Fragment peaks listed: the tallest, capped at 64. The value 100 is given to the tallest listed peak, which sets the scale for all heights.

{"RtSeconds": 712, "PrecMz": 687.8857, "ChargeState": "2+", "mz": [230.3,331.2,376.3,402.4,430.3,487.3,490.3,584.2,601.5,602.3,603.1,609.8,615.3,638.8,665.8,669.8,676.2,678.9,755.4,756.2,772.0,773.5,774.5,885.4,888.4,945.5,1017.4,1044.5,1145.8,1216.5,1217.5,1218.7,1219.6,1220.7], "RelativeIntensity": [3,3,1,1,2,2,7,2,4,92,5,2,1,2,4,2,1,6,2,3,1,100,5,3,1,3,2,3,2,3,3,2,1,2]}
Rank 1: [+229.1629]-TVGDPGENK[+229.1629]
P(correct): 0.99
Lower-ranked matches: none close
PTMs: a TMT 6/10/11-plex tag on the N-terminus and a TMT 6/10/11-plex tag on K9 | Chemical formula: C53[13C]8H101N13[15N]2O20 | Calculated mass: 1373.7556 Da | Precursor mass error: +0.9 ppm | Matched intensity: 83% | Bonds covered: 5 of 8 | Organism: Mus musculus | Measured neutral mass: 1373.757 Da
Peaks accounted for: 331.2 -> b1, 430.3 -> b2, 487.3 -> b3, 490.3 -> y2, 602.3 -> b4, 678.9 -> precursor-H2O^2, 755.4 -> y5-H2O, 773.5 -> y5, 774.5 -> y5 13C, 885.4 -> b7, 945.5 -> y7, 1044.5 -> y8

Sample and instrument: Species listed for the study: Homo sapiens and Mus musculus. Recorded for this sample: material: sorted blood reticulocytes; method: TMT multiplexed, SPS-MS3 with FAIMS; fraction: BPRP fraction 10. Peptides were produced with trypsin as the protease. Precursors were fragmented using CID. MS2 resolution: low (0.5 m/z tolerance).